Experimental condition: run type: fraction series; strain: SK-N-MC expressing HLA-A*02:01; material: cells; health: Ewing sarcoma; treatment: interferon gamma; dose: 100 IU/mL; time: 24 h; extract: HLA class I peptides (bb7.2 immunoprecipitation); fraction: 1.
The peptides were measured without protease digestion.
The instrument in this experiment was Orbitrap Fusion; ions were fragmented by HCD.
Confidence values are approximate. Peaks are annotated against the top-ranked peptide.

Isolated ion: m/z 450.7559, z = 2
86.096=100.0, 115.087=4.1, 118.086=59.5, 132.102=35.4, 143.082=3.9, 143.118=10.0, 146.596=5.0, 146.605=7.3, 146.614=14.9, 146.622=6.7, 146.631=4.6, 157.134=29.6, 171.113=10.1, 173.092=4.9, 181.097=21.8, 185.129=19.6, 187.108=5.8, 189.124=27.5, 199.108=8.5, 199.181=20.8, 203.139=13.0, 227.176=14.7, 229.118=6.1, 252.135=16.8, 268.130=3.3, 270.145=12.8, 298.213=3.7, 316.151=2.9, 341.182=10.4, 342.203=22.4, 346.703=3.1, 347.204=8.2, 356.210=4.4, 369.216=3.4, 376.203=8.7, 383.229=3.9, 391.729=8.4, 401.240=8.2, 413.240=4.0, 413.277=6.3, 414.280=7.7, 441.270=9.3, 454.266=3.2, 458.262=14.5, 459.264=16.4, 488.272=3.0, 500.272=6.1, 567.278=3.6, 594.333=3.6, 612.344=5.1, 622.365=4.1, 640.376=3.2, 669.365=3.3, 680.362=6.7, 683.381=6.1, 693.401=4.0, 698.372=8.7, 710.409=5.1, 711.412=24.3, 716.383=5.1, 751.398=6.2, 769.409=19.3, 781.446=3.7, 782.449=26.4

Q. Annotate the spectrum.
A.
86.10	immonium L/I
132.10	y1
157.13	a2
185.13	b2
203.14	y2
252.14	int. PTA-18
270.15	int. PTA
298.21	b3
316.15	int. LDS
383.23	y4-18
401.24	y4
413.24	b4
488.27	y5
500.27	b5
680.36	b7-18
698.37	b7
716.38	y7
751.40	b8-18
769.41	b8

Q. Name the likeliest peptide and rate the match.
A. ALLDSPTAL
Chance of being right: 98%
Likely interfering peptide: LLDVPTAAV/2 at m/z 449.77, with y1 118.09, y2 189.12, b2 227.18, b3 342.20, b4 441.27, y5 458.26, b7 710.41, b8 781.45